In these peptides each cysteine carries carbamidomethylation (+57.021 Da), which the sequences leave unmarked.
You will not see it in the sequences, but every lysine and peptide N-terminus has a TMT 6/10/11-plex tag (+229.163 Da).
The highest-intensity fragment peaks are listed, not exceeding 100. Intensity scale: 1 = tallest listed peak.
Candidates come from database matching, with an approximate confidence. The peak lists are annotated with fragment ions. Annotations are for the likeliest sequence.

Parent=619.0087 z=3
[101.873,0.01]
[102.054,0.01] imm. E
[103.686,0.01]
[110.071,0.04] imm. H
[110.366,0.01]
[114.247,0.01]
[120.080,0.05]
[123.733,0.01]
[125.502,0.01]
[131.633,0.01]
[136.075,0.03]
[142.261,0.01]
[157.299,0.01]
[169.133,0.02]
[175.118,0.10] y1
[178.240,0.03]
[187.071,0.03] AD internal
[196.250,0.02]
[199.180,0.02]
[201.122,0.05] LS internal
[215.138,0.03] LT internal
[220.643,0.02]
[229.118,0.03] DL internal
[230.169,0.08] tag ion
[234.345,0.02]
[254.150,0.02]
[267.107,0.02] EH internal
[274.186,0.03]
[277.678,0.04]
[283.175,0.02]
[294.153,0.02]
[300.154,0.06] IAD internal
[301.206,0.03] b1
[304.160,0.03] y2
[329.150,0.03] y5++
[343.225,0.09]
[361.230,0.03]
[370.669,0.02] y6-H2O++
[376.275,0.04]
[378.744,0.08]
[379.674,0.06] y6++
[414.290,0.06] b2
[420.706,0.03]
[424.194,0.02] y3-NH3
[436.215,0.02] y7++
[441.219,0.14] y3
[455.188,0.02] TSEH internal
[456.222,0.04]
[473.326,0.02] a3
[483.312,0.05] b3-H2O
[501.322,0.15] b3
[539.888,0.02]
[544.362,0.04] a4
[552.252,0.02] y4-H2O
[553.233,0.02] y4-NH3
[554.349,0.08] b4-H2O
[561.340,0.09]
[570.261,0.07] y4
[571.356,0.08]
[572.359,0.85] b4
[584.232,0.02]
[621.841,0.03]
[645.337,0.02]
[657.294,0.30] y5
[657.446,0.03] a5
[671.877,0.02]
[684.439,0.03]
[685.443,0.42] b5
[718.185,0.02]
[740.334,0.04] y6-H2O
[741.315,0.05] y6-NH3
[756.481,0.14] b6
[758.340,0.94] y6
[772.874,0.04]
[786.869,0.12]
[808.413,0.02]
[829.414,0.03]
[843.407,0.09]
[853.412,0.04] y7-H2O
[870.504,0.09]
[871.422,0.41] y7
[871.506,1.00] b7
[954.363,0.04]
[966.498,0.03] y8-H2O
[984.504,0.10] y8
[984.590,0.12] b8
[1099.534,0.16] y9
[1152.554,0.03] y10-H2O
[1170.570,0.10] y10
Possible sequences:
1) ALSAIADLLTSEHER [99%]
Modifications: only the fixed ones; Calculated monoisotopic mass: 1854.0050 Da; Explained intensity: 81%; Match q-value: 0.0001; Species: Felis catus

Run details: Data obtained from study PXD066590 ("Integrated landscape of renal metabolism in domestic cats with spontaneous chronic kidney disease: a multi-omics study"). Organism: Felis catus. The sample: material: kidney medulla. For digestion, trypsin was used. MS used: Orbitrap Fusion Lumos.